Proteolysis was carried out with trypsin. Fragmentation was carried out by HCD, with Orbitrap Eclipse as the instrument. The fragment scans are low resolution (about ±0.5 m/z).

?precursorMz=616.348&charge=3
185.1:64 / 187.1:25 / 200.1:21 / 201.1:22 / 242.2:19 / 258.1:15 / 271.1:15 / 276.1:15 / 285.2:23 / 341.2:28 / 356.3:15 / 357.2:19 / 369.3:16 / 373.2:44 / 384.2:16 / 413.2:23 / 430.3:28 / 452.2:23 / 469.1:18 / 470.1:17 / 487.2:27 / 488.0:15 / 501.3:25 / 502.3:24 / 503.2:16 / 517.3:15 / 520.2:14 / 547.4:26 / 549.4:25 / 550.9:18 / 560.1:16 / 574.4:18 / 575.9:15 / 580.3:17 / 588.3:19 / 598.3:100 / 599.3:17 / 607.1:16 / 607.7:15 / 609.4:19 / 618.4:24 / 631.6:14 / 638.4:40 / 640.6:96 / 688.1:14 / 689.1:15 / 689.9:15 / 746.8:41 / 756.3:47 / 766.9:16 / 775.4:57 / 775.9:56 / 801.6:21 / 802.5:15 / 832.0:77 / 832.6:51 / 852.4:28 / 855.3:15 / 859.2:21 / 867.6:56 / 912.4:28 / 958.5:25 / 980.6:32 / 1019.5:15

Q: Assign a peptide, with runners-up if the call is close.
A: LALGNVWLQTLHQPTR (confident)

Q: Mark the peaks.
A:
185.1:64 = b2+ / 187.1:25 = y3++ / 200.1:21 = unknown / 201.1:22 = unknown / 242.2:19 = unknown / 258.1:15 = unknown / 271.1:15 = unknown / 276.1:15 = y2+ / 285.2:23 = unknown / 341.2:28 = unknown / 356.3:15 = unknown / 357.2:19 = unknown / 369.3:16 = unknown / 373.2:44 = y3+ / 384.2:16 = unknown / 413.2:23 = unknown / 430.3:28 = unknown / 452.2:23 = b5-NH3+ / 469.1:18 = b5+ / 470.1:17 = unknown / 487.2:27 = unknown / 488.0:15 = unknown / 501.3:25 = y4+ / 502.3:24 = unknown / 503.2:16 = unknown / 517.3:15 = unknown / 520.2:14 = unknown / 547.4:26 = y9++ / 549.4:25 = unknown / 550.9:18 = unknown / 560.1:16 = unknown / 574.4:18 = unknown / 575.9:15 = unknown / 580.3:17 = unknown / 588.3:19 = unknown / 598.3:100 = unknown / 599.3:17 = unknown / 607.1:16 = unknown / 607.7:15 = unknown / 609.4:19 = unknown / 618.4:24 = unknown / 631.6:14 = unknown / 638.4:40 = y5+ / 640.6:96 = y10++ / 688.1:14 = unknown / 689.1:15 = unknown / 689.9:15 = unknown / 746.8:41 = y12++ / 756.3:47 = unknown / 766.9:16 = unknown / 775.4:57 = y13++ / 775.9:56 = unknown / 801.6:21 = unknown / 802.5:15 = unknown / 832.0:77 = y14++ / 832.6:51 = unknown / 852.4:28 = y7+ / 855.3:15 = unknown / 859.2:21 = unknown / 867.6:56 = y15++ or b8+ / 912.4:28 = unknown / 958.5:25 = unknown / 980.6:32 = y8+ / 1019.5:15 = unknown